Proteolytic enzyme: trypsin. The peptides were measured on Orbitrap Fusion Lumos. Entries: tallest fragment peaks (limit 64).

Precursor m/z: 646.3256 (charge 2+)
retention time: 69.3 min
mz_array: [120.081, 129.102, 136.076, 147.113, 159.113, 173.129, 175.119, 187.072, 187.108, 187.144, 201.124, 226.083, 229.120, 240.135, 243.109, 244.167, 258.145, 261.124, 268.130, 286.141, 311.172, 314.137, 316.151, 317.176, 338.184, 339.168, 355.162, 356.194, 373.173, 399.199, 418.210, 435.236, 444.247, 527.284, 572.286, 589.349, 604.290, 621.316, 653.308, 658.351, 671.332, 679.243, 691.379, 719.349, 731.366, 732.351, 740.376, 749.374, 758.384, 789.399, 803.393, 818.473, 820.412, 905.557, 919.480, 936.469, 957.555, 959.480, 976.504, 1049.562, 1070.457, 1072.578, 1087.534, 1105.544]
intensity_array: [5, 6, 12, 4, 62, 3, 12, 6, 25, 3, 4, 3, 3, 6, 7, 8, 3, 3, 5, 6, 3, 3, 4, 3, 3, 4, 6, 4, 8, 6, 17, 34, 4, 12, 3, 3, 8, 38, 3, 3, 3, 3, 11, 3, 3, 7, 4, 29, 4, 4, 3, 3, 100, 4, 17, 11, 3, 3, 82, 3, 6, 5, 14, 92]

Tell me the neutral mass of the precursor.
First m/z − 1.00728, then × 2: 1290.637 Da.

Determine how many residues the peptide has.
It has 11 residues.

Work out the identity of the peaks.
y1 +R at 175.119, y2 +Y at 338.184, y3 +P at 435.236, y4 +W at 621.316, y5 +Q at 749.374, y6 +A at 820.412, y7 +V at 919.480, y8 +G at 976.504, y9 +E at 1105.544, b2 +SV at 187.108, b3 +E at 316.151, b4 +G at 373.173, b7 +VAQ at 671.332, y3-17 at 418.210, y4-17 at 604.290, y5-17 at 732.351, y6-17 at 803.393, y8-17 at 959.480, y9-18 at 1087.534, b4-18 at 355.162, a2 at 159.113, int(EG) at 187.072, int(VE-28) at 201.124, int(VE) at 229.120, int(PY) at 261.124, int(VEG-18) at 268.130, int(VEG) at 286.141, int(GVAQ) at 356.194, imm Y at 136.076

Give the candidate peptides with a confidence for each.
SVEGVAQWPYR
Certainty: firm, 99%

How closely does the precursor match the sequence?
Expected m/z 646.3251; deviation +0.7 ppm.

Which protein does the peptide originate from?
T-complex protein 1 subunit gamma (g.27907, A0A1B6F2A8, Cuerna arida), residues 384 to 394.